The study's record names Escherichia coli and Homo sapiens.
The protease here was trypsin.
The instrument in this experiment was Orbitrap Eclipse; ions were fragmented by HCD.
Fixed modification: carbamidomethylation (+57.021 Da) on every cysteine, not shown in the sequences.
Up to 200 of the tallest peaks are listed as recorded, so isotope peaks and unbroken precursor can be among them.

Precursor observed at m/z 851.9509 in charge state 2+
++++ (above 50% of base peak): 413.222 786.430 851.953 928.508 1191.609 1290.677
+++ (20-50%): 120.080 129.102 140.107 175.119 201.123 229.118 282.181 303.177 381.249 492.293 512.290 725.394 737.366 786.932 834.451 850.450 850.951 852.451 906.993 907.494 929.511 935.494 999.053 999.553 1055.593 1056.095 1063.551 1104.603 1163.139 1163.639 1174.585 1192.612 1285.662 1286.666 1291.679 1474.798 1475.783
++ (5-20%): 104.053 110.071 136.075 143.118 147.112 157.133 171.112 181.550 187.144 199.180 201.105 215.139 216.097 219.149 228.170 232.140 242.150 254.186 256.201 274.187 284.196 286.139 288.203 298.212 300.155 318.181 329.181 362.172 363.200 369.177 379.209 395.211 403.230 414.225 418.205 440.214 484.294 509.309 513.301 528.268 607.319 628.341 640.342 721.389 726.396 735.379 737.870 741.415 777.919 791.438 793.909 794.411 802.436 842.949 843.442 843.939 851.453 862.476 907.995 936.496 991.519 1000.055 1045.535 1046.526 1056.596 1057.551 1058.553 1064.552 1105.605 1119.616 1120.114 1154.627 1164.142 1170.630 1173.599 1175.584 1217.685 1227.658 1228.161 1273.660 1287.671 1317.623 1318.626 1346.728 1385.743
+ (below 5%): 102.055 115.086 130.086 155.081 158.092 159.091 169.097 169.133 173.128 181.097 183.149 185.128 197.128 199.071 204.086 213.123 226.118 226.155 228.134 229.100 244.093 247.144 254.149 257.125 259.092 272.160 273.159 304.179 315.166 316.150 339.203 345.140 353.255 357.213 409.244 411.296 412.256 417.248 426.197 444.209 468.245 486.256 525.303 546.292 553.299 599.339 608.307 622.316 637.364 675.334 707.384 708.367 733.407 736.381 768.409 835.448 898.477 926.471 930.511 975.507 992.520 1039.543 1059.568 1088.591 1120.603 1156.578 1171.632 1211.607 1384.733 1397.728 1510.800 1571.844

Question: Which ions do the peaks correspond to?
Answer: 175.119 (y1) | 232.140 (y2) | 379.209 (y3) | 492.293 (y4) | 607.319 (y5) | 735.379 (y6) | 834.451 (y7) | 935.494 (y8) | 468.245 (y8++) | 1063.551 (y9) | 1191.609 (y10) | 1290.677 (y11) | 1474.798 (y12) | 1571.844 (y13) | 786.430 (y13++) | 229.100 (b2) | 413.222 (b3) | 512.290 (b4) | 640.342 (b5) | 768.409 (b6) | 1211.607 (b10) | 158.092 (y1-NH3) | 1045.535 (y9-H2O) | 1046.526 (y9-NH3) | 1173.599 (y10-H2O) | 1174.585 (y10-NH3) | 1273.660 (y11-NH3) | 777.919 (y13-NH3++) | 395.211 (b3-H2O) | 201.105 (a2) | 484.294 (a4) | 842.949 (p-H2O++) | 843.442 (p-NH3++) | 851.953 (p++) | 173.128 (TV-CO internal) | 201.123 (TV internal) | 216.097 (QD-CO internal) | 228.134 (VQ internal) | 229.118 (DL internal) | 244.093 (QD internal) | 254.186 (PK[Propionyl]-CO internal) | 256.201 (K[Propionyl]V-CO internal) | 257.125 (QQ internal) | 282.181 (PK[Propionyl] internal) | 284.196 (K[Propionyl]V internal) | 318.181 (LFG internal) | 329.181 (QTV internal) | 381.249 (PK[Propionyl]V internal) | 412.256 (K[Propionyl]VQ internal) | 444.209 (TVQD internal) | 509.309 (PK[Propionyl]VQ internal) | 637.364 (PK[Propionyl]VQQ internal) | 104.053 (immonium M) | 120.080 (immonium F) | 414.225 (b3 iso1) | 736.381 (y6 iso1) | 786.932 (y13++ iso1) | 835.448 (y7 iso1) | 843.939 (p-NH3++ iso1) | 852.451 (p++ iso1) | 936.496 (y8 iso1) | 1064.552 (y9 iso1) | 1175.584 (y10-NH3 iso1) | 1192.612 (y10 iso1) | 1291.679 (y11 iso1)

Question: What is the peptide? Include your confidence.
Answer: MPK[Propionyl]VQQTVQDLFGR
Reliability: probable, 90%

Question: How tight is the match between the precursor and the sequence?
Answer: theoretical_mz=851.9509; error=0.0 ppm.

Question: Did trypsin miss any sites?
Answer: No missed cleavages.

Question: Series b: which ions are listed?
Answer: b2, b3, b4, b5, b6 and b10.